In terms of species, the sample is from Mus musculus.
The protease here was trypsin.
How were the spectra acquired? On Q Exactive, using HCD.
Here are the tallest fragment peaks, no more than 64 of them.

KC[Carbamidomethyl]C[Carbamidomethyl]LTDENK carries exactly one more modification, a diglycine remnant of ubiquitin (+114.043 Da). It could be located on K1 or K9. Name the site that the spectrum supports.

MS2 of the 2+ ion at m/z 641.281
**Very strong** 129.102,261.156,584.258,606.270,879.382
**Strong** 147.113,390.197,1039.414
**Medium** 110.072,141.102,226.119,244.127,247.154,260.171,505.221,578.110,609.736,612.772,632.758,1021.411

The answer is K1, corresponding to K[GG]C[Carbamidomethyl]C[Carbamidomethyl]LTDENK. Placement on K1 fits y5+ at 606.270, y7+ at 879.382 and y8+ at 1039.414; placement on K9 does not.

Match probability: 0.99
Explained peaks: 129.10 = y1-H2O+, 147.11 = y1+, 244.13 = y2-NH3+, 261.16 = y2+, 390.20 = y3+, 505.22 = y4+, 606.27 = y5+, 632.76 = parent-NH3++, 879.38 = y7+, 1021.41 = b7+, 1039.41 = y8+